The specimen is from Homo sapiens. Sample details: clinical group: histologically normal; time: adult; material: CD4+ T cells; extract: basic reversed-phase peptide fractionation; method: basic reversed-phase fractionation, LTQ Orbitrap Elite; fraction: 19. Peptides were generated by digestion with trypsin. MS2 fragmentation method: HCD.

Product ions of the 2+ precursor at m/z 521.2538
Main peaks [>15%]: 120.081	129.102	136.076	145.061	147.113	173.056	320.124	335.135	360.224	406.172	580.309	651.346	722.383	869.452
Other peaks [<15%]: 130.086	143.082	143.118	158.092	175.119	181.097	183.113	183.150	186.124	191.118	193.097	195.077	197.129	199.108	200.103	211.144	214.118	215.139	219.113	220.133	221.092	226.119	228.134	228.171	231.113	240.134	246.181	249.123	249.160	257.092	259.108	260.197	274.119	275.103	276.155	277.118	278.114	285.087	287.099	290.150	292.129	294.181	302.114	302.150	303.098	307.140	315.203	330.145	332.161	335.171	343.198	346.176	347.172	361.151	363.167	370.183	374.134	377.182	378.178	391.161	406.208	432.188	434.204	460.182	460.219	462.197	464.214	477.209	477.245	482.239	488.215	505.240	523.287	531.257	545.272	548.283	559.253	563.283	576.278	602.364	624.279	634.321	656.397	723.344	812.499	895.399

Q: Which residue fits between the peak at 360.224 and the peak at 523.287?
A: A residue mass of 163.063, that of tyrosine (Y), matches the observed gap of 163.063.

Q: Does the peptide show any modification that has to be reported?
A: Yes, it carries carbamylation on the N-terminus.

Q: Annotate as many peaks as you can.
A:
ion	m/z
Imm-F	120.081
y1-H2O	129.102
y1-NH3	130.086
Imm-Y	136.076
internal AA	143.082
a1	145.061
y1	147.113
b1	173.056
internal NV-CO	186.124
internal FA-CO	191.118
internal GY-CO	193.097
internal AAG	200.103
internal NV	214.118
internal FA	219.113
internal GY	221.092
y2-H2O	228.171
y2	246.181
internal YN	278.114
internal FAA	290.150
a2	292.129
b2-H2O	302.114
b2	320.124
internal GYN	335.135
y3-NH3	343.198
internal FAAG	347.172
y3	360.224
a3	363.167
internal YNV	377.182
b3	391.161
internal AGYN	406.172
a4	434.204
b4	462.197
y4	523.287
y5-NH3	563.283
y5	580.309
y6-NH3	634.321
y6	651.346
y7	722.383
y8	869.452
b8	895.399

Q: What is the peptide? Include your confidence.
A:
1. (+43.01)-EFAAGYNVK (very high, 99%)

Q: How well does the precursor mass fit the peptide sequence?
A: The calculated m/z is 521.2536, so the error is +0.3 ppm.

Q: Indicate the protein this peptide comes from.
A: Phospholipid hydroperoxide glutathione peroxidase GPX4 (GPX4, P36969), residues 118 to 126.

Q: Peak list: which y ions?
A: y1, y2, y3, y4, y5, y6, y7 and y8.